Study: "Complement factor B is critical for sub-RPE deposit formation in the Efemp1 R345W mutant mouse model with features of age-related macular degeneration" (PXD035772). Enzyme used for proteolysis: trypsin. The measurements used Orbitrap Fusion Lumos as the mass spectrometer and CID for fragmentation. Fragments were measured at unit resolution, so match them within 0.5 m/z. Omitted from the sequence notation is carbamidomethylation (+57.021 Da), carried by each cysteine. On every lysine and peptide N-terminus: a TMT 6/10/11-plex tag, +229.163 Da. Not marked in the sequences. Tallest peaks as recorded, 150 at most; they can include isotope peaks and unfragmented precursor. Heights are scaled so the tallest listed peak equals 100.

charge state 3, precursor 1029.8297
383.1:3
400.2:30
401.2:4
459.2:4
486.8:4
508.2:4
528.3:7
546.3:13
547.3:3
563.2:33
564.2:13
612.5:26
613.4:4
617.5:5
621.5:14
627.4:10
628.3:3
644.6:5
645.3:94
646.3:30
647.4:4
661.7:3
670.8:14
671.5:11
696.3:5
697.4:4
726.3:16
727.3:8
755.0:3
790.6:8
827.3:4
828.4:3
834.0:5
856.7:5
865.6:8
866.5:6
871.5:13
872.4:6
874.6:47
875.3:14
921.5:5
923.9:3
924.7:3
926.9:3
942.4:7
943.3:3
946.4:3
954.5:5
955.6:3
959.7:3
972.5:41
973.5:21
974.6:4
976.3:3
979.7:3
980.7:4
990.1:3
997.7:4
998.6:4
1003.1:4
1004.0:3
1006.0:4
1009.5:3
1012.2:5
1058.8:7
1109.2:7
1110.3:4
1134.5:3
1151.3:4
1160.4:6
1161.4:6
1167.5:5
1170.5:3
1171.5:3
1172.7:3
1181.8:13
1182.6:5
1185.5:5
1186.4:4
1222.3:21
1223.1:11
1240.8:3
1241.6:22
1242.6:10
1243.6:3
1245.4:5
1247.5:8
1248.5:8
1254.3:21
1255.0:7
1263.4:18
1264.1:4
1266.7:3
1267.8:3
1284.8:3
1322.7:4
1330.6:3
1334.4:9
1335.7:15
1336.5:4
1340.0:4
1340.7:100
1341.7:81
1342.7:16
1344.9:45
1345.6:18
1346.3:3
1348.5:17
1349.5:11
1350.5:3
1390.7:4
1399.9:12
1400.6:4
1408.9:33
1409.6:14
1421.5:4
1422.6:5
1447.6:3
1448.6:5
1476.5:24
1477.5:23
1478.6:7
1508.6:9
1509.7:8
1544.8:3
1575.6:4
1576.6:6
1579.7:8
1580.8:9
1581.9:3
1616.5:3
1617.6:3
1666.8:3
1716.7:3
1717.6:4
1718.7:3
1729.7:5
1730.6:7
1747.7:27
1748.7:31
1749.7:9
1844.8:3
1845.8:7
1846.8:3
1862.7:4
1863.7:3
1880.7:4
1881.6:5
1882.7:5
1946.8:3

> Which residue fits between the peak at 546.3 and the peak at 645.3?
Gap: 99.0 | Match: valine (V) | Residue mass: 99.1

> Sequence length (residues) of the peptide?
It contains 27 residues.

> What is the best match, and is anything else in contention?
AASSVPETPTAVPAASSSSW[Dioxidation]DTYYQPR 0.90

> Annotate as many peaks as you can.
- b12, 1340.7
- b5, 645.3
- b12 isotope, 1341.7
- y15^2, 874.6
- b24^2, 1344.9
- b8, 972.5
- b25^2, 1408.9
- y4, 563.2
- y15 isotope, 1748.7
- y3, 400.2
- b5 isotope, 646.3
- y15, 1747.7
- b11, 1241.6
- b8 isotope, 973.5
- y22^2, 1222.3
- b23-H2O^2, 1254.3
- y5, 726.3
- b24-H2O^2, 1335.7
- b11^2, 621.5
- b4, 546.3
- b7, 871.5
- y4 isotope, 564.2
- b22^2, 1181.8
- b25-H2O^2, 1399.9
- b11 isotope, 1242.6
- b5-H2O, 627.4
- y12, 1508.6
- y10, 1334.4
- y13 or b15, 1579.7
- b15^2 or y13^2, 790.6
- y5 isotope, 727.3
- y9, 1247.5
- y12 isotope, 1509.7
- y9 isotope, 1248.5
- y7, 942.4
- b4-H2O, 528.3
- b7 isotope, 872.4
- y8, 1160.4
- b16^2, 834.0
- b8-H2O, 954.5
- y11 isotope, 1422.6
- y3 isotope, 401.2
- y11, 1421.5
- b12-H2O, 1322.7
- y6, 827.3
- b3, 459.2
- b5-H2O isotope, 628.3
- y16^2, 923.9
- b10, 1170.5
- b16, 1666.8
- b4 isotope, 547.3
- b8-H2O isotope, 955.6
- y3-NH3, 383.1
- y7 isotope, 943.3
- b10 isotope, 1171.5

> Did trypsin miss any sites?
No missed cleavages.

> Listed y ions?
y3, y4, y5, y6, y7, y8, y9, y10, y11, y12, y15, y16 and y22.

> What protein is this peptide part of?
Phosphatidylserine lipase ABHD16A (Abhd16a, Q9Z1Q2), residues 25 to 51.